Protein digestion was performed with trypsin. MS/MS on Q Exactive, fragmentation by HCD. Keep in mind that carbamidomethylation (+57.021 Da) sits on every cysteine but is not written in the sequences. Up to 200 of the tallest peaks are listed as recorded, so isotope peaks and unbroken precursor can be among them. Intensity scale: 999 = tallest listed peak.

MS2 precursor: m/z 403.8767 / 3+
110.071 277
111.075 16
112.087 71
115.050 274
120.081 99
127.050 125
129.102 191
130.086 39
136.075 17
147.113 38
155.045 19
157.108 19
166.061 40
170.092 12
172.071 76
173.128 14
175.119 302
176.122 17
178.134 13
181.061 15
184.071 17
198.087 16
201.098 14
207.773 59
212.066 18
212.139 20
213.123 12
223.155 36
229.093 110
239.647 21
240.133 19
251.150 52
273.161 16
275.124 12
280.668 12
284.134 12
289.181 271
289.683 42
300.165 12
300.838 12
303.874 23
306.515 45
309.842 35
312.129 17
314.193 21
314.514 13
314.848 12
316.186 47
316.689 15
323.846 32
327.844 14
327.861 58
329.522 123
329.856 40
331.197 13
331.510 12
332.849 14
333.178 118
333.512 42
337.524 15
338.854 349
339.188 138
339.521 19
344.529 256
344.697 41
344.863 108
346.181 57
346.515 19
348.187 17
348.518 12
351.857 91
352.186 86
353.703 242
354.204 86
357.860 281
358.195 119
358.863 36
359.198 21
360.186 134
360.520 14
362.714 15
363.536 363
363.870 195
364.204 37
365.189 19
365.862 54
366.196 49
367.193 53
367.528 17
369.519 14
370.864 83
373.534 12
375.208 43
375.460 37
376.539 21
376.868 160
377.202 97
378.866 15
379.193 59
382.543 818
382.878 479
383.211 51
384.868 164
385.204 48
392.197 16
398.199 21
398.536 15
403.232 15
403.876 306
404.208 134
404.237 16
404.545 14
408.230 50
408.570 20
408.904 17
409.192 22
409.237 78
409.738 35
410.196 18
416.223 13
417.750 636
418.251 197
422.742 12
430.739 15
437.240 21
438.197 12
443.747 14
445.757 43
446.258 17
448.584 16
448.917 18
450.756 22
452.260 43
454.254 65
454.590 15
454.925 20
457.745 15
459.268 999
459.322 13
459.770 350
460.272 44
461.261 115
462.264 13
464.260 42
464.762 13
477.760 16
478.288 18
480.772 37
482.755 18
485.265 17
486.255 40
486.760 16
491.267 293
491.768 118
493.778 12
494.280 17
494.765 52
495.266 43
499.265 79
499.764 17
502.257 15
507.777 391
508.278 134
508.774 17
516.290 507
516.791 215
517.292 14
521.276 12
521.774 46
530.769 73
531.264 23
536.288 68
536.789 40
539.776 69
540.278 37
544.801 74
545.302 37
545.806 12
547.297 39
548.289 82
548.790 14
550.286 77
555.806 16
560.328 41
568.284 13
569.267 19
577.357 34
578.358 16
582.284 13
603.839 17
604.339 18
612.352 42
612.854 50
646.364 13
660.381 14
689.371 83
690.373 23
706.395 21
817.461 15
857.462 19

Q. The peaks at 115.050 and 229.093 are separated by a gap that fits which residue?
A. A difference of 114.043 is observed; it matches asparagine (N), residue mass 114.043.

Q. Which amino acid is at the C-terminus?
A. R, that is, arginine.

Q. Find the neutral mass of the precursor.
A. Result 1208.608 Da; calc: (m/z − 1.00728) × 3.

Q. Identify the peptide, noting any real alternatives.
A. GGNM[Oxidation]KEVFRR (very high)

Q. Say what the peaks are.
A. 112.087 is imm(R-NH3); 115.050 is b2; 120.081 is imm(F); 157.108 is y1-H2O; 175.119 is y1; 176.122 is y1 isotope; 201.098 is a3; 212.066 is b3-NH3; 229.093 is b3; 239.647 is y3++; 280.668 is y4-NH3++; 289.181 is y4++; 289.683 is y4++ isotope; 312.129 is b4-CH4SO; 314.193 is y2-NH3; 344.697 is y5-H2O++; 353.703 is y5++; 354.204 is y5++ isotope; 365.862 is y8+++; 366.196 is y8+++ isotope; 382.543 is precursor-CH4SO+++; 382.878 is precursor-CH4SO+++ isotope; 383.211 is precursor-CH4SO+++ 2nd isotope; 384.868 is y9+++; 385.204 is y9+++ isotope; 398.199 is precursor-NH3+++; 398.536 is precursor-NH3+++ isotope; 403.876 is precursor+++; 404.208 is precursor+++ isotope; 404.545 is precursor+++ 2nd isotope; 409.237 is y6-NH3++; 409.738 is y6-NH3++ isotope; 417.750 is y6++; 418.251 is y6++ isotope; 459.268 is y7-CH4SO++; 459.770 is y7-CH4SO++ isotope; 460.272 is y7-CH4SO++ 2nd isotope; 461.261 is y3-NH3; 462.264 is y3-NH3 isotope; 478.288 is y3; 482.755 is y7-NH3++; 491.267 is y7++; 491.768 is y7++ isotope; 516.290 is y8-CH4SO++; 516.791 is y8-CH4SO++ isotope; 517.292 is y8-CH4SO++ 2nd isotope; 539.776 is y8-NH3++; 540.278 is y8-NH3++ isotope; 548.289 is y8++; 548.790 is y8++ isotope; 560.328 is y4-NH3; 568.284 is y9-NH3++; 569.267 is b6-CH4SO; 577.357 is y4; 578.358 is y4 isotope; 689.371 is y5-NH3; 690.373 is y5-NH3 isotope; 706.395 is y5; 817.461 is y6-NH3